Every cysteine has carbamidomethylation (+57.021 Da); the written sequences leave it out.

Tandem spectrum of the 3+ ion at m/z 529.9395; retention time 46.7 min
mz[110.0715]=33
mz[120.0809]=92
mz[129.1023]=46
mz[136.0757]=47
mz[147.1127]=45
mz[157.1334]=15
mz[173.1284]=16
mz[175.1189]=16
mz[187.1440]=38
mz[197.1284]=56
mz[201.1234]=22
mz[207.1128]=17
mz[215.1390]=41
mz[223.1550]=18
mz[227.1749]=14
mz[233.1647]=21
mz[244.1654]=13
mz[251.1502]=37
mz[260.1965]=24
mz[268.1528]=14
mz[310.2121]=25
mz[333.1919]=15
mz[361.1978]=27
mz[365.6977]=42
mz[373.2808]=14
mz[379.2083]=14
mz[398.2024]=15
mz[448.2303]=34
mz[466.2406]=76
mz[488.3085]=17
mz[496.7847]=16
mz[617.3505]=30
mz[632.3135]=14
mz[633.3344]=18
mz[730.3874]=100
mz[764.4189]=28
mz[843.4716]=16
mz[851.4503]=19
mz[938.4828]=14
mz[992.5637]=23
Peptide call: HLQSPSSSFEDLLK
Estimated probability: 99%
Lower-ranked matches: none in contention
Modified residues: none; Formula: C70H110N18O24; Intensity explained: 54%; Bonds covered: 11 of 13; Neutral mass: 1586.797 Da; Order not shown by the fragments: H1-L2, P5-S6
Fragment annotation: H immonium = 110.0715, F immonium = 120.0809, y1-H2O = 129.1023, y1 = 147.1127, y3(2+) = 187.1440, a2 = 223.1550, LL internal = 227.1749, b2 = 251.1502, y2 = 260.1965, b3-H2O = 361.1978, y3 = 373.2808, b3 = 379.2083, b4-H2O = 448.2303, b4 = 466.2406, y4 = 488.3085, y5 = 617.3505, b6-H2O = 632.3135, y6 = 764.4189, y7 = 851.4503, y8 = 938.4828

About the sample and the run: The sample was obtained from Capra hircus. Recorded for this sample: material: rumen fluid. Proteolysis: trypsin. Mass spectrometer: Q Exactive HF.